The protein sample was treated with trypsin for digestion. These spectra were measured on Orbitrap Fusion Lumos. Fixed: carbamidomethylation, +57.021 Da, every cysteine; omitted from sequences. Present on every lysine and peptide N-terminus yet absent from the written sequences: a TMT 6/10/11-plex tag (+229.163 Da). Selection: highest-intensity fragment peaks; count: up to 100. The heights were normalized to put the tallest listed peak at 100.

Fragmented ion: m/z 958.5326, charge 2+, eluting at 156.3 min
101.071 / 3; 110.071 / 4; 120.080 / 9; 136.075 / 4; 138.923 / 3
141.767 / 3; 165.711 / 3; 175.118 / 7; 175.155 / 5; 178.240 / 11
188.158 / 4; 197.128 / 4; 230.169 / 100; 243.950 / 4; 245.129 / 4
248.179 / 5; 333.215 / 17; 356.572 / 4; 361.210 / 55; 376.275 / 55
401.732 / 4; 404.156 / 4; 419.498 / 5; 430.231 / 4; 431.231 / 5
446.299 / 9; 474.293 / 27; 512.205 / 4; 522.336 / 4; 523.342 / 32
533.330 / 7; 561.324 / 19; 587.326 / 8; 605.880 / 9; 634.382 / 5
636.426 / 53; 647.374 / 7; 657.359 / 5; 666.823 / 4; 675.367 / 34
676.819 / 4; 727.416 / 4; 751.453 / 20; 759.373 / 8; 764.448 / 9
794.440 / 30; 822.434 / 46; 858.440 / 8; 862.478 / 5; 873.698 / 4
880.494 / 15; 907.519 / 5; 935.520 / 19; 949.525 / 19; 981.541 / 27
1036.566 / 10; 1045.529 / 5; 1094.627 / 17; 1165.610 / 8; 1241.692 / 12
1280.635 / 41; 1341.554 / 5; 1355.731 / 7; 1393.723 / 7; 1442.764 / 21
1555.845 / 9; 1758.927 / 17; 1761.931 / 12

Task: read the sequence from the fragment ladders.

Since the precursor at m/z 958.5326 has charge 2+, its neutral mass is 1915.051 Da.

y ladder (C-terminus first), start = water + proton (19.018):
y1 376.275: +357.257 = K(+229.16)
y2 523.342: +147.067 = F
y3 636.426: +113.084 = L/I
y4 751.453: +115.027 = D
y5 880.494: +129.041 = E
y6 981.541: +101.047 = T
y7 1094.627: +113.086 = L/I
y8 1241.692: +147.065 = F
y9 1355.731: +114.039 = N
y10 1442.764: +87.033 = S
y11 1555.845: +113.081 = L/I
MH+ minus the last y ion: 360.21 = M with the terminal +229.16

The b-ion series, read from the N-terminus, with a start of 1.007 (one proton):
b1 361.210: +360.203 = M with the terminal +229.16
b2 474.293: +113.083 = L/I
b3 561.324: +87.031 = S
b4 675.367: +114.043 = N
b5 822.434: +147.067 = F
b6 935.520: +113.086 = L/I
b7 1036.566: +101.046 = T
b8 1165.610: +129.044 = E
b9 1280.635: +115.025 = D
b10 1393.723: +113.088 = L/I
From the last b ion to the whole peptide (MH+ - H2O): 504.32 = perhaps F + K(+229.16) (order unknown)

The spectrum is assigned to MLSNFLTEDLFK, calculated mass 1915.053 Da. These steps cannot tell L from I.

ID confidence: confident
Annotation:
ion	m/z
whole tag	230.169
b_1	361.210
y_1	376.275
y_3	636.426
b_5	822.434
b_9	1280.635
b_4	675.367
y_2	523.342
a_5	794.440
y_6	981.541
b_2	474.293
y_10	1442.764
y_4	751.453
b_6	935.520
b_3	561.324
precursor-H2O^2+	949.525
a_1	333.215
y_7	1094.627
y_5	880.494
y_8	1241.692
b_7	1036.566
y_11	1555.845
a_2	446.299
Imm-F	120.080
b_8	1165.610
b_10	1393.723
y_9	1355.731
a_3	533.330
a_4	647.374
a_6	907.519
y_5-H2O	862.478
b_4-H2O	657.359